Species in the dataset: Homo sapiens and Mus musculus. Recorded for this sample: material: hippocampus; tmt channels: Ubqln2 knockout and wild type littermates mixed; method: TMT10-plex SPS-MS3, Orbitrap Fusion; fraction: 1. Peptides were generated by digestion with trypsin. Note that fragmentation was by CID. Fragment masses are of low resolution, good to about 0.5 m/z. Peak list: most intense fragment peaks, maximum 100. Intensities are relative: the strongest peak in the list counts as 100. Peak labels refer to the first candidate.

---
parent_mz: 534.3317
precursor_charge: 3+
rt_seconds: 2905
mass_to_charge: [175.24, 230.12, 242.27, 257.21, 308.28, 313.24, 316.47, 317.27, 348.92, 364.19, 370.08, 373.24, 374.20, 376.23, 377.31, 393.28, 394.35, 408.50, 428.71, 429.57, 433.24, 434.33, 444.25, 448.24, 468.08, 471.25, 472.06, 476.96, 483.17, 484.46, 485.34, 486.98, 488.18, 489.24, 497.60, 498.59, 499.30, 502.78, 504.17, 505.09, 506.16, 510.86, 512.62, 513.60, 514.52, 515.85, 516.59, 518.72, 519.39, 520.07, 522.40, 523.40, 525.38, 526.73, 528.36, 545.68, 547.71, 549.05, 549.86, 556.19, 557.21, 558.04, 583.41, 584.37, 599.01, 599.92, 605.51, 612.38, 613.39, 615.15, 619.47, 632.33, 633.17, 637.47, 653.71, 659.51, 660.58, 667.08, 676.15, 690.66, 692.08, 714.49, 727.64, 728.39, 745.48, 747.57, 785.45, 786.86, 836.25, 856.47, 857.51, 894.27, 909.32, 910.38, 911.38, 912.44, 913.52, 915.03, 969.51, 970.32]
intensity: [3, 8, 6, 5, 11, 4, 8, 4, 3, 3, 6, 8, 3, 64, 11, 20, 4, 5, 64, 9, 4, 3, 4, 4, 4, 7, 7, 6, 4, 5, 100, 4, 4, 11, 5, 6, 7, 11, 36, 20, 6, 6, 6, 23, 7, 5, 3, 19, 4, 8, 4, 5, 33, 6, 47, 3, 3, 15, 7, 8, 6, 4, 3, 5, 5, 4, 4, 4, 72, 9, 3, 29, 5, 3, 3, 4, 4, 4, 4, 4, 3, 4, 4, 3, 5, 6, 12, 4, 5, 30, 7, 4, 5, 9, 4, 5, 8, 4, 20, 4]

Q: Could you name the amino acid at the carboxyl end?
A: K, that is, lysine.

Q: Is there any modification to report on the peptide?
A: Modified: yes (a TMT 6/10/11-plex tag on the N-terminus and a TMT 6/10/11-plex tag on K11).

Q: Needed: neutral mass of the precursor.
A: In daltons, 1599.973, from (m/z − 1.00728) × 3.

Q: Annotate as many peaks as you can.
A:
376.23: y(1)
504.17: y(2)
632.33: y(3)
745.48: y(4)
444.25: y(6)++
499.30: b(3)
714.49: b(5)
785.45: b(6)
393.28: b(6)++
856.47: b(7)
428.71: b(7)++
969.51: b(8)
485.34: b(8)++
613.39: b(10)++
528.36: p-H2O+++
377.31: y(1) 13C
633.17: y(3) 13C
857.51: b(7) 13C
970.32: b(8) 13C

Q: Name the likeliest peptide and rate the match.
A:
  [TMT6plex]-VAVSQAALQQK[TMT6plex]	99%

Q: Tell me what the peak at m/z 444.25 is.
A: m/z 444.25: y(6)++, the last 6 residues (AALQQK), charge 2+.

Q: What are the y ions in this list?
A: y1, y2, y3, y4 and y6.